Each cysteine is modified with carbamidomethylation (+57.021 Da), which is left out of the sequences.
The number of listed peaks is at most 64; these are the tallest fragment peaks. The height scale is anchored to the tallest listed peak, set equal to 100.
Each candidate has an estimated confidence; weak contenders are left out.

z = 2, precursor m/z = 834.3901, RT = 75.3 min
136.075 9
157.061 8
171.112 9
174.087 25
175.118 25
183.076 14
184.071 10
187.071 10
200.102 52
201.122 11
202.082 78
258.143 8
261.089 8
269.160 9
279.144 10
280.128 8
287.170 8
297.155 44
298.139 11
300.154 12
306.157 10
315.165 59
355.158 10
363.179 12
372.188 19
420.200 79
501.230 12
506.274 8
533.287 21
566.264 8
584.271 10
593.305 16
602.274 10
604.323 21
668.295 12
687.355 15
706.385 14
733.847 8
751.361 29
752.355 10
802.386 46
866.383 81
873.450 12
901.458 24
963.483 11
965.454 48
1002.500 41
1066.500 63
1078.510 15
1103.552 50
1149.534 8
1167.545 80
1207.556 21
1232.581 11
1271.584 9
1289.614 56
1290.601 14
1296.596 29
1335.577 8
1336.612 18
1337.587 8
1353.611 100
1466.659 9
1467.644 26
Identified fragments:
LG internal	171.112
a2	174.087
y1	175.118
b2-H2O	184.071
GE internal	187.071
SL internal	201.122
b2	202.082
SLG internal	258.143
a3	287.170
b3-H2O	297.155
b3-NH3	298.139
LGE internal	300.154
y2	306.157
b3	315.165
b4-NH3	355.158
y3	363.179
b4	372.188
y4	420.200
b5	501.230
y5	533.287
y11++	584.271
b6	602.274
y6	604.323
y13-H2O++	668.295
y7-CH4SO	687.355
y14++	733.847
y7	751.361
b8	802.386
y8	866.383
y9-CH4SO	901.458
y9	965.454
y10-CH4SO	1002.500
y10	1066.500
y11-CH4SO	1103.552
y11-H2O	1149.534
y11	1167.545
y13-CH4SO	1289.614
y12	1296.596
y13-H2O	1335.577
y13	1353.611
Top candidate: NSLGETTVDM[Oxidation]AIGGMR [secure]
Elemental formula: C66H114N20O26S2 | Explained intensity: 79% | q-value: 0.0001 | Source protein: Citrate synthase (AXG93_4776s1100, A0A176VS79) | Taxon: Marchantia polymorpha

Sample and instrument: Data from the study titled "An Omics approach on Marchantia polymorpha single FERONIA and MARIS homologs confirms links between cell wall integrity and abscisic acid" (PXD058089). Organism: Marchantia polymorpha. Recorded for this sample: run type: fraction series; material: thallus with rhizoids; pooled conditions: Tak-1, Tak-2, Mpfer-1, Mpmri-1; extract: strong cation exchange fractionation; fraction: SCX fraction 5. For digestion, trypsin was used. The spectra come from Q Exactive Plus, and fragmentation was by HCD.